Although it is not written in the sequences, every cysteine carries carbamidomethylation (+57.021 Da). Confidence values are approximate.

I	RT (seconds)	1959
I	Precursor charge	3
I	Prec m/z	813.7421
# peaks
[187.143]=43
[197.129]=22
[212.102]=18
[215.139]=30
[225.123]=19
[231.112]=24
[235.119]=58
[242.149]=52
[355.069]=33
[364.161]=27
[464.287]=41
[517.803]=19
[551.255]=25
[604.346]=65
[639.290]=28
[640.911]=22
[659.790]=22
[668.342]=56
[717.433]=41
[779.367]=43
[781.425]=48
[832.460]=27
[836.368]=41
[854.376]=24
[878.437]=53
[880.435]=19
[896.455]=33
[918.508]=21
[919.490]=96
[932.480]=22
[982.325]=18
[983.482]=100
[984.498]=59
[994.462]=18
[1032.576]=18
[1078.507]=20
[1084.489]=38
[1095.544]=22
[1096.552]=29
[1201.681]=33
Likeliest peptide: LQPHEFQGGTFTISN[+0.9840]LGM[+15.9949]FGIK
P(correct): 0.90
Elemental formula: C111H167N27O33S; Theoretical neutral mass: 2438.1940 Da; Share of listed intensity explained: 50%; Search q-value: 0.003; From protein: Dihydrolipoyllysine-residue acetyltransferase component of pyruvate dehydrogenase complex, mitochondrial (Dlat, Q8BMF4); Protein positions: 548-569; Observed mass: 2438.204 Da; Order not shown by the fragments: L1-Q2, P3-Q7, T10-T12, G17-M18, F19-K22
Peak identities: 464.287 = y4; 668.342 = y6; 781.425 = y7; 896.455 = y8; 983.482 = y9; 1096.552 = y10; 242.149 = b2; 880.435 = b7; 994.462 = b9; 604.346 = y6-64; 717.433 = y7-64; 919.490 = y9-64; 1032.576 = y10-64; 225.123 = b2-17; 1078.507 = b10-17; 364.161 = internal-PHE; 639.290 = internal-PHEFQ

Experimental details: organism=Mus musculus. Differentiated mouse C2C12 myotubes were pulse-labelled with heavy SILAC amino acids for 6 or 7 hours. Mitochondrial complexes were separated by blue native PAGE and the gel was cut into 48 slices, to measure protein exchange rates within mitochondrial complexes. The sample: strain: C2C12; material: differentiated myotubes, mitochondrial fraction; treatment: pulsed SILAC heavy arginine and lysine; time: 7 hours labelling. The proteins underwent trypsin digestion. The instrument was Q Exactive, and the fragmentation method was HCD.